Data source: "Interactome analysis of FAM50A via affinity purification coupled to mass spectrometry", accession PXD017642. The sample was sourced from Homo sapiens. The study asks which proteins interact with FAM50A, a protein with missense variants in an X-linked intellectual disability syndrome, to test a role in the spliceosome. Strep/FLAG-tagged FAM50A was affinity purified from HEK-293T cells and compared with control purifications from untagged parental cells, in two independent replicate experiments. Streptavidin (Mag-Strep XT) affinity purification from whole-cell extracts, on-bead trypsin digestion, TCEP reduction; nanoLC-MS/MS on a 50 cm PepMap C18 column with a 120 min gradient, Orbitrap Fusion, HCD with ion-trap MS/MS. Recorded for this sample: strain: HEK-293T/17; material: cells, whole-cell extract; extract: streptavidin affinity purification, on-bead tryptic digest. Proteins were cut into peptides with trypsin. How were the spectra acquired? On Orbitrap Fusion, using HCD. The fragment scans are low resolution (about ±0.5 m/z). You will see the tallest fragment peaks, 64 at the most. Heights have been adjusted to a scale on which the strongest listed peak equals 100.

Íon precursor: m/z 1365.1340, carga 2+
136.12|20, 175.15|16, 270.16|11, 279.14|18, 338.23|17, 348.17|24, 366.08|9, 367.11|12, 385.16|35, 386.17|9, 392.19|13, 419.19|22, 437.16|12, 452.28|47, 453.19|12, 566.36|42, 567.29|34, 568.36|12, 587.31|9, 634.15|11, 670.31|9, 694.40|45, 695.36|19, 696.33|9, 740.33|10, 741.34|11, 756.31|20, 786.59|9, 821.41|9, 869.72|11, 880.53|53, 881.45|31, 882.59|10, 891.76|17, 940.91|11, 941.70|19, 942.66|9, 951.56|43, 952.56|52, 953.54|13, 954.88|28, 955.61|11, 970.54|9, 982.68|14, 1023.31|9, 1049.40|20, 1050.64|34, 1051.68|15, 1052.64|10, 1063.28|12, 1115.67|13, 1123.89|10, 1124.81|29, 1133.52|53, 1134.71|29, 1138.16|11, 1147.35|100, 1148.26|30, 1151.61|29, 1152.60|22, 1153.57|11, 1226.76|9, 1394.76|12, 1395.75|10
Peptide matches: no reliable match
Neutral mass: 2728.253 Da